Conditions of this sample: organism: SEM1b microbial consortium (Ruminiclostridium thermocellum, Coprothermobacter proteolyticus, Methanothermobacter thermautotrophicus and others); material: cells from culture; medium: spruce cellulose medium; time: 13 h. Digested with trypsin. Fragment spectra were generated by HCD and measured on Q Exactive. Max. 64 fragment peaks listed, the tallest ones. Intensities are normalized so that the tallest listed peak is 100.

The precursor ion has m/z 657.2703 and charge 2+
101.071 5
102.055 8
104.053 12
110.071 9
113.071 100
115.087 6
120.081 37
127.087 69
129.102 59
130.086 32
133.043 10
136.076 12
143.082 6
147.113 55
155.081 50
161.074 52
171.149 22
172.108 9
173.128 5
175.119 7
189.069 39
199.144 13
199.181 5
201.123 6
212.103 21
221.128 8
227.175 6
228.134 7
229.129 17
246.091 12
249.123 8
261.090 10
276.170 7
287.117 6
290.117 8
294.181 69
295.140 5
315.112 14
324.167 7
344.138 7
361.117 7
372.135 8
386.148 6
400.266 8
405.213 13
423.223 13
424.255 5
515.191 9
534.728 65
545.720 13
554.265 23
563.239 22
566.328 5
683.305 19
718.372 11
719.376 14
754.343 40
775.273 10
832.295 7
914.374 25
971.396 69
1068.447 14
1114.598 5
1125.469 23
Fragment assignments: 147.113 y1, 294.181 y2, 423.223 y3, 554.265 y4, 683.305 y5, 754.343 y6, 914.374 y7, 971.396 y8, 1068.447 y9, 534.728 y9++, 1125.469 y10, 563.239 y10++, 189.069 b2, 246.091 b3, 129.102 y1-H2O, 130.086 y1-NH3, 276.170 y2-H2O, 405.213 y3-H2O, 161.074 a2, 127.087 int. GP-CO, 155.081 int. GP, 212.103 int. GPG, 261.090 int. EM, 315.112 int. PGC[Carbamidomethyl], 361.117 int. C[Carbamidomethyl]AE, 372.135 int. GPGC[Carbamidomethyl], 386.148 int. PGC[Carbamidomethyl]A, 515.191 int. PGC[Carbamidomethyl]AE, 102.055 imm. E, 104.053 imm. M, 120.081 imm. F, 133.043 imm. C(cam)
Peptide: GMGPGC[Carbamidomethyl]AEMEFK [very high, 99%]
Chemical formula: C54H84N14O18S3; Theoretical neutral mass: 1312.5250 Da; Matched intensity: 72%; Bonds covered: 10 of 11; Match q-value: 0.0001; Protein: Fructose-1,6-bisphosphate aldolase/phosphatase (fbp, A0A7J4MVX9); Location: 107-118; Protein's organism: Methanothermobacter thermautotrophicus; Observed mass: 1312.526 Da; Residues whose order the peaks leave open: G1-M2